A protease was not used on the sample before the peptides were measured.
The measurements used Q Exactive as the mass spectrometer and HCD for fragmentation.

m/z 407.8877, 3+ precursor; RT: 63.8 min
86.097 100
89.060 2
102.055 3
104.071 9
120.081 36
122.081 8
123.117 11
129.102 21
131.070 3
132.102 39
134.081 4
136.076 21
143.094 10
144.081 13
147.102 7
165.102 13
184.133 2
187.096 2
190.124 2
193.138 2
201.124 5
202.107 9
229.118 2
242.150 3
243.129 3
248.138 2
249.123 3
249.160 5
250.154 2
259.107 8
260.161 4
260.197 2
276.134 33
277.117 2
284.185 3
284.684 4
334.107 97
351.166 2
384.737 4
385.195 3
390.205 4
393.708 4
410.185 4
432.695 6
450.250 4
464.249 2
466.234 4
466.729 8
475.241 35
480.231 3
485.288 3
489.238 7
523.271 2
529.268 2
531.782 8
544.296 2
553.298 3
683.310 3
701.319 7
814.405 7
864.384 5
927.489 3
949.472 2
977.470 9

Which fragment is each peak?
ion	m/z
Imm-L/I	86.097
y1	132.102
Imm-Y	136.076
b8	977.470
b8^2	489.238
b6	701.319
b7	814.405
Imm-E	102.055
b6-18	683.310
b8-18^2	480.231
b6^2	351.166
b4	529.268
a8	949.472

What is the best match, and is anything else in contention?
REKDGDLYIL [almost certain, 98%]

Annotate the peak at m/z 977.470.
The peak at m/z 977.470 comes from b8, that is, the first 8 residues (REKDGDLY), charge 1+.

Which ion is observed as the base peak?
The ion Imm-L/I accounts for m/z 86.097: the immonium ion of leucine or isoleucine.

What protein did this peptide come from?
Heparan sulfate 2-O-sulfotransferase 1 (HS2ST1, Q7LGA3), residues 333 to 342.

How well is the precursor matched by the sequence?
That is an error of +1.0 ppm, since the calculated m/z is 407.8873.